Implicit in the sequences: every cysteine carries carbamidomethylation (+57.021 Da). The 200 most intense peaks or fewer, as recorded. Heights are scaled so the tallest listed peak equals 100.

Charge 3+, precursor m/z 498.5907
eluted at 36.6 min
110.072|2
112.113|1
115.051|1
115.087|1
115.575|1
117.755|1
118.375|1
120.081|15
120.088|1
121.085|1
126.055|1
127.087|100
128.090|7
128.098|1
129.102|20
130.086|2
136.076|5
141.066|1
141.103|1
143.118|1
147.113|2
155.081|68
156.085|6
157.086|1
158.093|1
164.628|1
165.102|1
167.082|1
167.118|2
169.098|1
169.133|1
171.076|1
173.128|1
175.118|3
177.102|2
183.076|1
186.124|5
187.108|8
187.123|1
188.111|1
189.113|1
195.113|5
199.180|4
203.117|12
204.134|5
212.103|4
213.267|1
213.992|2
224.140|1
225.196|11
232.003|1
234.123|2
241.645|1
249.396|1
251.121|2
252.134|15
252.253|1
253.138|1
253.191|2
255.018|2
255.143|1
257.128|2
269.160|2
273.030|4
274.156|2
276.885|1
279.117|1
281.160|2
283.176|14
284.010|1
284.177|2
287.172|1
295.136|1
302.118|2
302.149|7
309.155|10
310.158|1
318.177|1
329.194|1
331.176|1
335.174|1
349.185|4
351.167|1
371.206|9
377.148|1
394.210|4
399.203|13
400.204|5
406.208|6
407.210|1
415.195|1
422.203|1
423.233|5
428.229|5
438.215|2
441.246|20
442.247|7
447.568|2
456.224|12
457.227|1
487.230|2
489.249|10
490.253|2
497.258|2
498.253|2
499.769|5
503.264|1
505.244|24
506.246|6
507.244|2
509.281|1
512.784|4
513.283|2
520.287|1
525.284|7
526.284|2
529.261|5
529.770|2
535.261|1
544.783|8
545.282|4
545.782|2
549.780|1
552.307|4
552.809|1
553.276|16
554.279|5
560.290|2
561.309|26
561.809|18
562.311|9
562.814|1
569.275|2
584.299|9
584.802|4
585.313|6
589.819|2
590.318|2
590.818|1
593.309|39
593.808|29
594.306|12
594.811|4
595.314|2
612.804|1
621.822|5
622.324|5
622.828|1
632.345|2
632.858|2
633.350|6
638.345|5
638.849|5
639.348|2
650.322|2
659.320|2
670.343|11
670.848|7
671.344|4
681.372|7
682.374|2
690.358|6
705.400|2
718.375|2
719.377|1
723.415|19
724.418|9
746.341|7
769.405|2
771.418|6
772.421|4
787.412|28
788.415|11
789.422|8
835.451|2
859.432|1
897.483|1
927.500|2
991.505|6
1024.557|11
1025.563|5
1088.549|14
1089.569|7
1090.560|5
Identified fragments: 147.113 -> y1, 204.134 -> y2, 351.167 -> y3, 505.244 -> y5, 690.358 -> y7, 787.412 -> y8, 394.210 -> y8 2+, 991.505 -> y10, 1088.549 -> y11, 544.783 -> y11 2+, 593.309 -> y12 2+, 621.822 -> y13 2+, 670.343 -> y14 2+, 155.081 -> b2, 252.134 -> b3, 309.155 -> b4, 406.208 -> b5, 503.264 -> b6, 129.102 -> y1-H2O, 130.086 -> y1-NH3, 186.124 -> y2-H2O, 187.108 -> y2-NH3, 287.172 -> y3-CH4SO, 441.246 -> y5-CH4SO, 723.415 -> y8-CH4SO, 927.500 -> y10-CH4SO, 1024.557 -> y11-CH4SO, 512.784 -> y11-CH4SO 2+, 561.309 -> y12-CH4SO 2+, 589.819 -> y13-CH4SO 2+, 638.345 -> y14-CH4SO 2+, 234.123 -> b3-H2O, 127.087 -> a2, 224.140 -> a3, 281.160 -> a4, 167.118 -> PP-CO internal, 195.113 -> PP internal, 283.176 -> PGK internal, 302.118 -> PGM(+15.99) internal, 302.149 -> PGF internal, 349.185 -> PPGP internal, 399.203 -> PPGF internal, 456.224 -> PGFPG internal, 553.276 -> PGPPGF internal, 120.081 -> immonium F, 121.085 -> immonium F isotope, 128.090 -> a2 isotope, 156.085 -> b2 isotope, 157.086 -> b2 2nd isotope, 188.111 -> y2-NH3 isotope, 253.138 -> b3 isotope, 284.177 -> PGK internal isotope, 310.158 -> b4 isotope, 400.204 -> PPGF internal isotope, 407.210 -> b5 isotope, 442.247 -> y5-CH4SO isotope, 457.227 -> PGFPG internal isotope, 506.246 -> y5 isotope, 513.283 -> y11-CH4SO 2+ isotope, 545.282 -> y11 2+ isotope, 545.782 -> y11 2+ 2nd isotope, 554.279 -> PGPPGF internal isotope, 561.809 -> y12-CH4SO 2+ isotope, 562.311 -> y12-CH4SO 2+ 2nd isotope, 562.814 -> y12-CH4SO 2+ 3rd isotope, 590.318 -> y13-CH4SO 2+ isotope, 590.818 -> y13-CH4SO 2+ 2nd isotope, 593.808 -> y12 2+ isotope, 594.306 -> y12 2+ 2nd isotope, 594.811 -> y12 2+ 3rd isotope, 622.324 -> y13 2+ isotope, 622.828 -> y13 2+ 2nd isotope, 638.849 -> y14-CH4SO 2+ isotope, 639.348 -> y14-CH4SO 2+ 2nd isotope, 670.848 -> y14 2+ isotope, 671.344 -> y14 2+ 2nd isotope, 724.418 -> y8-CH4SO isotope, 788.415 -> y8 isotope, 789.422 -> y8 2nd isotope, 1025.563 -> y11-CH4SO isotope
ID: GPPGPPGFPGKPGM(+15.99)GK (confidence 0.99)
Theoretical neutral mass: 1492.7497 Da
Precursor error: +0.4 ppm
Share of listed intensity explained: 74%
Protein: Collagen alpha-2(VIII) chain (COL8A2, P25067)
Protein's organism: Homo sapiens
Precursor neutral mass: 1492.750 Da
Residues whose order the peaks leave open: G1-P2, G7-F8, G10-K11, P12-G13

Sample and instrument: The sample was prepared from Homo sapiens. The protease here was trypsin. Method used for fragmentation: HCD.